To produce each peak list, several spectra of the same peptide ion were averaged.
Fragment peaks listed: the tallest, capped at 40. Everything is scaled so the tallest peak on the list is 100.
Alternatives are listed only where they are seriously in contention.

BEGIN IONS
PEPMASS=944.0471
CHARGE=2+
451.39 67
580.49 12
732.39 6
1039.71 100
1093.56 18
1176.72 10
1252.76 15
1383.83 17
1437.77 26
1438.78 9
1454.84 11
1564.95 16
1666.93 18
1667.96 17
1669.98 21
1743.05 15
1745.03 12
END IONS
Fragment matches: y1 +K[iTRAQ8plex] (451.39), y2 +E (580.49), b7 (1093.56), b4-H2O (732.39), b8-H2O (1176.72)
Proposed sequence: [iTRAQ8plex]-SLMNVPFTLEK[iTRAQ8plex]
Assignment confidence: fairly high
Not ruled out: none
PTMs: an iTRAQ 8-plex tag on the N-terminus and an iTRAQ 8-plex tag on K11; Molecular formula: C72[13C]14H143N19[15N]2O23S; Theoretical neutral mass: 1886.0797 Da; Stretches of unproven order: S1-F7, T8-L9

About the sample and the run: Taxon: Arabidopsis thaliana. How were the ions fragmented? By CID. Fragments were measured at unit resolution, so match them within 0.5 m/z.